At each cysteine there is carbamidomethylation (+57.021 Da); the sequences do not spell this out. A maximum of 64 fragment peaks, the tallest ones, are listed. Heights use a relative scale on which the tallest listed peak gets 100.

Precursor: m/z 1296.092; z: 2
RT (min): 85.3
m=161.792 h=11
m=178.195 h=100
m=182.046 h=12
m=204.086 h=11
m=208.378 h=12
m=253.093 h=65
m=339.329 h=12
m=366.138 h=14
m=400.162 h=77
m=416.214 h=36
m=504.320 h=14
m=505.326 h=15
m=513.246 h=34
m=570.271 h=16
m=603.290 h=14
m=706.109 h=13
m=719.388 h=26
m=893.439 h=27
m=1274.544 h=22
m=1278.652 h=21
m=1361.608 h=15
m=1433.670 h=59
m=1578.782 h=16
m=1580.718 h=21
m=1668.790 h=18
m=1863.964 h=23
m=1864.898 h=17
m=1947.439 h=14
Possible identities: {"DHFLGPQESFPEENASSPFTQAR": "high, 90%"}
PTMs: none; Elemental formula: C114H163N31O39; Backbone bonds with an ion: 8 of 22; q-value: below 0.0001; From protein: Protein unc-13 homolog B (UNC13B, O14795); Residues: 351-373; Neutral mass: 2590.169 Da; Stretches of unproven order: D1-H2, P6-S9, P11-A15, P18-R23
Marked peaks:
- b2, 253.093
- b3, 400.162
- b4, 513.246
- b5, 570.271
- y6, 719.388
- y8, 893.439
- y13, 1433.670
- y14, 1580.718

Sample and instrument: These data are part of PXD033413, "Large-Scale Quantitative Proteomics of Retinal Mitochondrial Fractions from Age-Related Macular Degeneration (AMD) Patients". The sample comes from Homo sapiens. Recorded for this sample: material: retinal pigment epithelium, organelle-enriched fraction; clinical group: no AMD (Minnesota Grading System stage 1). The protease here was trypsin. The instrument was Orbitrap Fusion Lumos.